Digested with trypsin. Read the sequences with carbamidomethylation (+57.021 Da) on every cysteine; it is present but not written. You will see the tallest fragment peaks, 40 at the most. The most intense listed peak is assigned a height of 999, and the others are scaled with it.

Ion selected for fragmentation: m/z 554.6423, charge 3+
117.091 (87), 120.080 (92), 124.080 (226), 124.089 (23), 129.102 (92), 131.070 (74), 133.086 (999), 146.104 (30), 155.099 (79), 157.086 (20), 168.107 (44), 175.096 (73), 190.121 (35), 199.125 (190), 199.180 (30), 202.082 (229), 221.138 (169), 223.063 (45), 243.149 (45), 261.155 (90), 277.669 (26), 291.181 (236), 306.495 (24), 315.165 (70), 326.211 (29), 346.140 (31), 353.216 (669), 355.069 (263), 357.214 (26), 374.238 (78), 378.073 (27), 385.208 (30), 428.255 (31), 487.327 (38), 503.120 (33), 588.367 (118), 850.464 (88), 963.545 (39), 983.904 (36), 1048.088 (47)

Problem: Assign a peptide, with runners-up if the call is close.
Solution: SNLLDGVLDFTLLNK [99%]

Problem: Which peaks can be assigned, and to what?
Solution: Imm-F at 120.080; y1-H2O at 129.102; b2 at 202.082; y2 at 261.155; b3 at 315.165; y3-NH3 at 357.214; y3 at 374.238; b4 at 428.255; y4 at 487.327; y5 at 588.367; y7 at 850.464; y8 at 963.545

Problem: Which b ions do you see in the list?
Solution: b2, b3 and b4.

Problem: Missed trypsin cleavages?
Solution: None.